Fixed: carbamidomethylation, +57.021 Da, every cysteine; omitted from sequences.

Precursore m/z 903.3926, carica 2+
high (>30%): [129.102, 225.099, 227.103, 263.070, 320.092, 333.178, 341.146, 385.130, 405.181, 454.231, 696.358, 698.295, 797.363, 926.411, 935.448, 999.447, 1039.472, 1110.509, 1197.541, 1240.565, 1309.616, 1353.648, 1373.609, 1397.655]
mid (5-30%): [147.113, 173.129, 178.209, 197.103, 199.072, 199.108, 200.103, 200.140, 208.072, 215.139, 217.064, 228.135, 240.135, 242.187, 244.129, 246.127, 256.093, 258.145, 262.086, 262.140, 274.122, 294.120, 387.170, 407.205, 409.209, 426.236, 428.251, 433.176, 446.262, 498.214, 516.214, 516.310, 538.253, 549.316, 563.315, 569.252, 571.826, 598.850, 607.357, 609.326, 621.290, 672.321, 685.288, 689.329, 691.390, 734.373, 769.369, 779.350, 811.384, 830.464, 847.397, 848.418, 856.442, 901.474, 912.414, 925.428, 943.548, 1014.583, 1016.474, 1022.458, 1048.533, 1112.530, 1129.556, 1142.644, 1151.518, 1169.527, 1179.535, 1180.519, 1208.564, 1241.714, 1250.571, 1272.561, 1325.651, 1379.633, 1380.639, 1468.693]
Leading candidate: M(ox)DGITCLSNIM(ox)EFDK - 99%
Molecular formula: C74H120N18O28S3; Calculated monoisotopic mass: 1804.7682 Da; Error: +1.4 ppm; Backbone bonds with an ion: 12 of 14; Precursor neutral mass: 1804.771 Da; Residues whose order the peaks leave open: M1-D2, N9-I10
Matched peaks: 263.07 (b2); 320.09 (b3); 129.10 (y1-H2O); 1309.62 (y11-CH4SO); 405.18 (a4); 1373.61 (y11); 999.45 (y8); 935.45 (y8-CH4SO); 1272.56 (y10); 1112.53 (y9); 685.29 (y5); 1468.69 (y12-H2O); 1208.56 (y10-CH4SO); 1048.53 (y9-CH4SO); 621.29 (y5-CH4SO); 409.21 (y3); 538.25 (y4); 147.11 (y1); 912.41 (y7); 433.18 (b4); 256.09 (b3-CH4SO); 262.14 (y2); 848.42 (y7-CH4SO); 428.25 (internal LSNI); 516.21 (b5-H2O); 734.37 (y6-CH4SO); 199.07 (b2-CH4SO); 244.13 (y2-H2O)

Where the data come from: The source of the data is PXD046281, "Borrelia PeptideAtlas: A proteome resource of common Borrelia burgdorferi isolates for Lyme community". The sample comes from Borreliella burgdorferi. Sample conditions: run type: fraction series; strain: B31-5A4; extract: total proteome, high pH reversed-phase fractionation; fraction: fraction 1.